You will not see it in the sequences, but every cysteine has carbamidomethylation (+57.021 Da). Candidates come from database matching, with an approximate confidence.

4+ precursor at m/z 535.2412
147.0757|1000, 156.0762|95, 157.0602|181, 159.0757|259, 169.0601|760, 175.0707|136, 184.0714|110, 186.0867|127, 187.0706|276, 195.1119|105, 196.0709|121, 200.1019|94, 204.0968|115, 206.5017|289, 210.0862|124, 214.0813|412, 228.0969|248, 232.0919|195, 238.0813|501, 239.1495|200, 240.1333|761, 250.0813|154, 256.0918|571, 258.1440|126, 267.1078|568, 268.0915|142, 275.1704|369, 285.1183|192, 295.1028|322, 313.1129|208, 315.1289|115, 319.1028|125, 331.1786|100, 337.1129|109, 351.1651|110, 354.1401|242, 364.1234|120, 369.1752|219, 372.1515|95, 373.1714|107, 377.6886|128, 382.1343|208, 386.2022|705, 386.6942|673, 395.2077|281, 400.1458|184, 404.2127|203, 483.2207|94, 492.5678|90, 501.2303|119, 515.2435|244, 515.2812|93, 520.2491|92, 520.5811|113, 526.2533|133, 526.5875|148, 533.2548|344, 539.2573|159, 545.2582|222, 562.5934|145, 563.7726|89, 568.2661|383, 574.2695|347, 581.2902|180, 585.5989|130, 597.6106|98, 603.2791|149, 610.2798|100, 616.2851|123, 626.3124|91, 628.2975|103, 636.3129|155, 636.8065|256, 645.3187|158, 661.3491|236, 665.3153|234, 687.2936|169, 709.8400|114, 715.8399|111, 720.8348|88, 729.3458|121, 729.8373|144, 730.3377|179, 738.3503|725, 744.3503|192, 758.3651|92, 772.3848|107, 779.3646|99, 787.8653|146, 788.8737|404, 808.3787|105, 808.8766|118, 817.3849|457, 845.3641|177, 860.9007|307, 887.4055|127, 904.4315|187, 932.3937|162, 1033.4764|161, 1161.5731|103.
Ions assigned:
147.0757,y1
169.0601,b2-H2O
738.3503,y12++
386.2022,y3-H2O
386.6942,y6-NH3++
256.0918,b3-H2O
817.3849,y14++
214.0813,internal SGS-H2O
788.8737,y13++
275.1704,y2
574.2695,y15+++
533.2548,y4
860.9007,y15++
395.2077,y6++
187.0706,b2
159.0757,a2
636.8065,y10-NH3++
515.2435,y4-H2O
661.3491,y5
545.2582,y14+++
313.1129,b4-H2O
404.2127,y3
232.0919,internal SGS
904.4315,y7
400.1458,b5-H2O
157.0602,internal SS-H2O
581.2902,y9++
730.3377,y12-NH3++ 13C
932.3937,b18++
1033.4764,y8
645.3187,y10++
636.3129,y10-H2O++
603.2791,y16+++
526.5875,y13+++ 13C
729.8373,y12-NH3++
175.0707,internal SS
526.2533,y13+++
887.4055,y7-NH3
258.1440,y2-NH3
729.3458,y12-H2O++
501.2303,internal QKED
808.8766,y14-NH3++
315.1289,internal GEQ
709.8400,y11++
373.1714,internal KED
772.3848,y6-NH3
808.3787,y14-H2O++
1161.5731,y9
331.1786,y5++
515.2812,internal KEEK
492.5678,y12+++
What it could be: {"EGSGSSGTGEQKEDQKEEKQ": "almost certain, 99%"}
Modifications: none
Formula: C83H136N26O40
Calculated monoisotopic mass: 2136.9407 Da
Cleavages seen: 17 of 19
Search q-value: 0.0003
Protein's organism: Mus musculus

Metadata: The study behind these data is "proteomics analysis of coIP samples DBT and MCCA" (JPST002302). Sample source (organism): Mus musculus. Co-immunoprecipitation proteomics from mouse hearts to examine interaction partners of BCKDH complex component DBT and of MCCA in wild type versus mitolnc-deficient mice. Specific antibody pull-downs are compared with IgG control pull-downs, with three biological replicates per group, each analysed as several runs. The sample: genotype: wild type; treatment: anti-MCCA antibody pull-down. Peptides were produced with trypsin as the protease. Spectra were acquired by HCD fragmentation; the instrument was Q Exactive.